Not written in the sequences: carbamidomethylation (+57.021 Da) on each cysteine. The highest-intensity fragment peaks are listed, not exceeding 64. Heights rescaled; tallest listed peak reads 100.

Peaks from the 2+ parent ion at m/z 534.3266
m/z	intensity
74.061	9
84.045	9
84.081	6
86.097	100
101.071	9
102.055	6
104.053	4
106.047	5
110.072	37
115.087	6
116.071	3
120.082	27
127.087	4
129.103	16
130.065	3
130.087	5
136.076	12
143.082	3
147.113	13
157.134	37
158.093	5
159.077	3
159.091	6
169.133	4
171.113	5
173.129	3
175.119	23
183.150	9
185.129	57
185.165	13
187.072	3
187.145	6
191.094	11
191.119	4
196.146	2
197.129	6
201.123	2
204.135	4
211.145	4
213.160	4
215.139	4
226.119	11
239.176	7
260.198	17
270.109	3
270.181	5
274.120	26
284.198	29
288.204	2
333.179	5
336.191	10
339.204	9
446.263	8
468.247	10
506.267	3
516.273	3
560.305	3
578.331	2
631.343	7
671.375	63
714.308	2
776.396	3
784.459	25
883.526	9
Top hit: ALVLPQLEGK
Certainty: near certain, 99%
Elemental formula: C49H86N12O14 | Bond coverage: 7 of 9 | Source protein: Glyceraldehyde-3-phosphate dehydrogenase 2 (gap2, A0ABY3Z951) | Position in protein: 218-227 | Precursor neutral mass: 1066.639 Da | Cleavage: one end was not made by the enzyme | Residues whose order the peaks leave open: A1-L2, P5-Q6
Fragment assignments:
- imm. E-H2O, 84.045
- imm. K-NH3, 84.081
- imm. L/I, 86.097
- imm. Q, 101.071
- imm. E, 102.055
- y1-H2O+, 129.103
- y1-NH3+, 130.087
- y1+, 147.113
- a2+, 157.134
- internal EG-CO, 159.077
- internal LP-CO, 183.150
- b2+, 185.129
- internal LV-CO, 185.165
- internal EG, 187.072
- y2+, 204.135
- internal LP, 211.145
- internal LV, 213.160
- internal PQ, 226.119
- b3+, 284.198
- y3+, 333.179
- y6++, 336.191
- internal LPQ, 339.204
- y4+, 446.263
- internal PQLE, 468.247
- y6+, 671.375
- y7+, 784.459
- y8+, 883.526

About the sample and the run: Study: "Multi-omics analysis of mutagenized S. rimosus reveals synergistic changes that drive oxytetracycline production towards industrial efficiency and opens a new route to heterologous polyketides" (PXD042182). Source organism: Streptomyces rimosus subsp. rimosus. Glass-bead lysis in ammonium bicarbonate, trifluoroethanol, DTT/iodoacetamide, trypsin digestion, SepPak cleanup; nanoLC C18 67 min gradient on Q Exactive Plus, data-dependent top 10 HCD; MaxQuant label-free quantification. The sample: material: cells. Digest: trypsin. Processing: isotope clusters collapsed and converted to charge 1; other peaks left as measured.